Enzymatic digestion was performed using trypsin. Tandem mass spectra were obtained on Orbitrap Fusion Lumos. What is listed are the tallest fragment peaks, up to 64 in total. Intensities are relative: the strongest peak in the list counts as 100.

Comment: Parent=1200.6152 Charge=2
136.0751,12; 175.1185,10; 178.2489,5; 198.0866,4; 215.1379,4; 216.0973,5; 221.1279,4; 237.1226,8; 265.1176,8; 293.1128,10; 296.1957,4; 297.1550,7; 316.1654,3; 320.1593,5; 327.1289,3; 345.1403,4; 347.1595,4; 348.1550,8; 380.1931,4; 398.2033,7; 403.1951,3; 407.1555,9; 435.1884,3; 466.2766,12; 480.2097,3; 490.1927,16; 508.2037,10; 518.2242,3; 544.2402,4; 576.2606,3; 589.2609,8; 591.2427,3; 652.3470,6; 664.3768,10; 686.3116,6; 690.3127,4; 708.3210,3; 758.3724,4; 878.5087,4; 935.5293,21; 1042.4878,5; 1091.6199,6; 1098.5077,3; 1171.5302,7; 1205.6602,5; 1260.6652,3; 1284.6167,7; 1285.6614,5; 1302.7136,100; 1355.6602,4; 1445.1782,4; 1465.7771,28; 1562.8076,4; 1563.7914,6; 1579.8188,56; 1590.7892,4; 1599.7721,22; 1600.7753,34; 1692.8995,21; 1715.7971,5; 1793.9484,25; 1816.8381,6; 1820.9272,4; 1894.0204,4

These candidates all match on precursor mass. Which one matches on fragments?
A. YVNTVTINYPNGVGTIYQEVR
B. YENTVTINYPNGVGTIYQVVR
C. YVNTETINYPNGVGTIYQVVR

B, sequence YENTVTINYPNGVGTIYQVVR. b and y ions that find a matching peak: 1 for A, 16 for B and 13 for C.

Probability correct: 99%
Fragment matches: 136.0751 [immonium Y], 175.1185 [y(1)], 198.0866 [int NT-H2O], 215.1379 [int TI], 216.0973 [int NT], 265.1176 [a(2)], 293.1128 [b(2)], 327.1289 [int ENT-H2O], 345.1403 [int ENT], 407.1555 [b(3)], 480.2097 [a(4)], 490.1927 [b(4)-H2O], 508.2037 [b(4)], 589.2609 [b(5)-H2O], 664.3768 [y(5)], 690.3127 [b(6)-H2O], 708.3210 [b(6)], 878.5087 [y(7)], 935.5293 [y(8)], 1091.6199 [y(10)], 1098.5077 [b(9)], 1205.6602 [y(11)], 1302.7136 [y(12)], 1465.7771 [y(13)], 1579.8188 [y(14)], 1692.8995 [y(15)], 1793.9484 [y(16)]
Likely also present: TYTFATDPFAIENFEADKYR/2 at m/z 1200.06, with 466.2766 [y(3)], 1042.4878 [y(8)], 1171.5302 [y(9)], 1284.6167 [y(10)], 1355.6602 [y(11)], 1599.7721 [y(13)]